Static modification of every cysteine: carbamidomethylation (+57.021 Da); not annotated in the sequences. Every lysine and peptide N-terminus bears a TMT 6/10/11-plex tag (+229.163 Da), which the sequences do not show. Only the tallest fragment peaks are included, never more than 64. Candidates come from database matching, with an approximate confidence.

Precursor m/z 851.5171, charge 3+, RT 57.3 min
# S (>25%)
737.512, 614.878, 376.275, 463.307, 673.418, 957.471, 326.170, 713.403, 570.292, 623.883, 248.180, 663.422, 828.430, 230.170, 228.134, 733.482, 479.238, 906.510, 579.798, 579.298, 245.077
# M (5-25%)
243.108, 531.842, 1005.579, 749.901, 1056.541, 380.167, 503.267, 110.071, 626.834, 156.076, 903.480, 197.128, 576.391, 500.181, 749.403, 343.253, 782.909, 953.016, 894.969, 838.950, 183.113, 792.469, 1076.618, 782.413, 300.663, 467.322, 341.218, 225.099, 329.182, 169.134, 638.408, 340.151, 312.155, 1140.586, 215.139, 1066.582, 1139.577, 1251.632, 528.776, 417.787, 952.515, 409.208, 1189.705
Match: IPLALPVETTVIAVNESISK - confident
Theoretical neutral mass: 2551.5242 Da
Precursor error: +2.0 ppm
Share of listed intensity explained: 29%
Backbone bonds with an ion: 11 of 19
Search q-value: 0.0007
Protein's organism: Oceanidesulfovibrio marinus
Neutral mass: 2551.529 Da
Order taken from the database: P2-L5, P6-V11
Fragment annotation:
376.275  y1
463.307  y2
576.391  y3
663.422  y4
792.469  y5
906.510  y6
1005.579  y7
1076.618  y8
1189.705  y9
343.253  b1
737.512  b5
326.170  internal PVE
230.170  whole tag

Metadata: Species of origin: Oceanidesulfovibrio marinus. Experimental condition: run type: fraction series; strain: CS1; material: cells. Digestion enzyme: trypsin. Instrument = Q Exactive Plus; fragmentation = HCD.